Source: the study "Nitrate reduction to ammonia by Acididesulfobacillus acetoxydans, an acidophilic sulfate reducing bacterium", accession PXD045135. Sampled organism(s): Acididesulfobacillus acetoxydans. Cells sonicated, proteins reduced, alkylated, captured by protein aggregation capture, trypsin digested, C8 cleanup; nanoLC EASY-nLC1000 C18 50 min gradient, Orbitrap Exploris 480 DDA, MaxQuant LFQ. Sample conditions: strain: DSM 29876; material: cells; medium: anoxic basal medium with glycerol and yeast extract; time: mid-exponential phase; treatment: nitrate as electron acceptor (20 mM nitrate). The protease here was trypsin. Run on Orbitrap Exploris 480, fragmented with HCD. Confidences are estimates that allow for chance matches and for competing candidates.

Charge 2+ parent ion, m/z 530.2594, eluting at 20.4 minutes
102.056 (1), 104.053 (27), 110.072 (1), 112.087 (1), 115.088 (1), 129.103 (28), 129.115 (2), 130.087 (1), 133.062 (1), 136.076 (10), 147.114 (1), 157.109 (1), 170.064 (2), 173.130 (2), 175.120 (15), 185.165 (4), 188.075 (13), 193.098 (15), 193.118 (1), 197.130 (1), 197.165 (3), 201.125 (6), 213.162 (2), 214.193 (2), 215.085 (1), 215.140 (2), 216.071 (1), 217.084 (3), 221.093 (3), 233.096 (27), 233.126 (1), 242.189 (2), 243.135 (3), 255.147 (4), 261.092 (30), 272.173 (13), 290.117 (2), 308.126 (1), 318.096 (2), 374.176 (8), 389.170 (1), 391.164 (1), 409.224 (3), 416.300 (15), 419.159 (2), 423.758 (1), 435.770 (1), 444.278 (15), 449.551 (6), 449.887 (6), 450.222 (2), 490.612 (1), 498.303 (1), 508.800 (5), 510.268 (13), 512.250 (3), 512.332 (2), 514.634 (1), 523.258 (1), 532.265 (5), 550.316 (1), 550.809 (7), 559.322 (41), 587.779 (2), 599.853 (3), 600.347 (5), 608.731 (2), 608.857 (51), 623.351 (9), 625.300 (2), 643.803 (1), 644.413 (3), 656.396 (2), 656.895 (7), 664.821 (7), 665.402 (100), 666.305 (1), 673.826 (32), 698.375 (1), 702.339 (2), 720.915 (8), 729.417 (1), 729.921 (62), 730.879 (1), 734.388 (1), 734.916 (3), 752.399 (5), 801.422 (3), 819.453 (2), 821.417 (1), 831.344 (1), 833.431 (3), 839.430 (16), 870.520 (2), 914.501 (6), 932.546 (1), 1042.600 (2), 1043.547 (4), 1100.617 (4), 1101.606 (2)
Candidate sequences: {"GYSEITFSR": "90%"}
Modifications: none | Molecular formula: C47H70N12O16 | Explained intensity: 14% | Backbone bonds with an ion: 6 of 8 | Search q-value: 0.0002 | Organism: Acididesulfobacillus acetoxydans | Neutral mass: 1058.504 Da | Order not shown by the fragments: G1-Y2, F7-S8
Identified fragments:
- Imm-E, 102.06
- Imm-R-NH3, 112.09
- Imm-R, 129.12
- Imm-Y, 136.08
- y1-H2O, 157.11
- y1, 175.12
- a2, 193.10
- b2, 221.09
- b3-H2O, 290.12
- b3, 308.13
- y3, 409.22
- b4-H2O, 419.16
- y4, 510.27
- y5, 623.35
- y6-H2O, 734.39
- y6, 752.40
- y7-H2O, 821.42
- y7, 839.43